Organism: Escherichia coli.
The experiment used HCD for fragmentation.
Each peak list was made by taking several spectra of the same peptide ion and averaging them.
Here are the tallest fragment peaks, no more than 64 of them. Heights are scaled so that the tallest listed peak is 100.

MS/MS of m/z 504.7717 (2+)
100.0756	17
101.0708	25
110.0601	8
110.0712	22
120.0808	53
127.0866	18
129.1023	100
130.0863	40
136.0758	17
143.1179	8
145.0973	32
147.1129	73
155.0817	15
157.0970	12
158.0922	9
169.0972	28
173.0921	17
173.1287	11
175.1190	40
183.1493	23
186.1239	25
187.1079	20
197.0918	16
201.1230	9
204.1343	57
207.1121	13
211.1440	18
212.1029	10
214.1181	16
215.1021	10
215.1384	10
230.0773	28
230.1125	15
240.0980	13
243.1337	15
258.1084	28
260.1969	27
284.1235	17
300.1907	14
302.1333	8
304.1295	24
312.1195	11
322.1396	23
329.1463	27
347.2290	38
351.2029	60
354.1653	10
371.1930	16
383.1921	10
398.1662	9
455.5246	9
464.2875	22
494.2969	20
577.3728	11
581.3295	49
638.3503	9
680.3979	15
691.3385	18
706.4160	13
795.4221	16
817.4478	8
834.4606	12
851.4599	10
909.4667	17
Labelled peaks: y(1) +K 147.11; y(2) +L 260.20; y(3) +S 347.23; y(4) +F 494.30; y(5) +S 581.33; y(6) +V 680.40; y(7) +D 795.42; y(8) +N 909.47; b(2) +VN 214.12; b(3) +D 329.15; y(1)-H2O 129.10; y(1)-NH3 130.09; b(2)-NH3 197.09; b(3)-NH3 312.12; a(2) 186.12; internal DVS-H2O 284.12; internal DVS 302.13; internal SFS-H2O 304.13; internal SFS 322.14; immonium F 120.08
Best match: VNDVSFSLK
Estimated probability: 99%
Other possibilities: nothing close
Monoisotopic mass: 1007.5288 Da
Backbone bonds with an ion: 8 of 8
Residues the ladder does not order: none